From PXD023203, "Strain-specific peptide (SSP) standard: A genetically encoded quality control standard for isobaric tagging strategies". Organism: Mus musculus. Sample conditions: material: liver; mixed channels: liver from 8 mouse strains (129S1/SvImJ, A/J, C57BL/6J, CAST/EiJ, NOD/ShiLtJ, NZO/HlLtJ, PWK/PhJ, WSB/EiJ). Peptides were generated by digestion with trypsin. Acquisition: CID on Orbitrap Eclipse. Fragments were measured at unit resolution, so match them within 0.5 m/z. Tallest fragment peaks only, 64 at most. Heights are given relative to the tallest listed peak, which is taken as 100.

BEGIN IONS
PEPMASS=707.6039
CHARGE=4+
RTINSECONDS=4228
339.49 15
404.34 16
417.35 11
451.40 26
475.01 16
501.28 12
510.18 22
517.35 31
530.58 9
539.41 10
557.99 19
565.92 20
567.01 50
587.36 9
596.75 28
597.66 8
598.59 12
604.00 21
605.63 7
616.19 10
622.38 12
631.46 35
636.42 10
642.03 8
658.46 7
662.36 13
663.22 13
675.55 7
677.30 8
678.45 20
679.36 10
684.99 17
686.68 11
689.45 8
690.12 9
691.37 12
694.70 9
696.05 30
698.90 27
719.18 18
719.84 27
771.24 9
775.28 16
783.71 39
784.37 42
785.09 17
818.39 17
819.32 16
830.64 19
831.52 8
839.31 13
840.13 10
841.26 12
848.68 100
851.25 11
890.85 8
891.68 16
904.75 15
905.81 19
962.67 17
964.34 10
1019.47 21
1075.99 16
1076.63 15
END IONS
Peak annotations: 451.40 y1, 677.30 y3, 417.35 y4^2+, 539.41 y6^2+, 783.71 y10^2+, 848.68 y11^2+, 962.67 y13^2+, 404.34 b1, 517.35 b2, 1019.47 b7, 567.01 b8^2+, 631.46 b9^2+, 696.05 b10^2+, 818.39 b12^2+, 1075.99 b16^2+
Leading candidate: [TMTpro]-VISGDQDLEENMDEDRPEK[TMTpro] (high)
PTMs: a TMTpro tag on the N-terminus and a TMTpro tag on K19
Formula: C105[13C]14H193N27[15N]4O45S
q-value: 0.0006
From protein: NudC domain-containing protein 1 (Nudcd1, Q6PIP5)
Order taken from the database: S3-Q6, N11-M12, E14-D15, P17-E18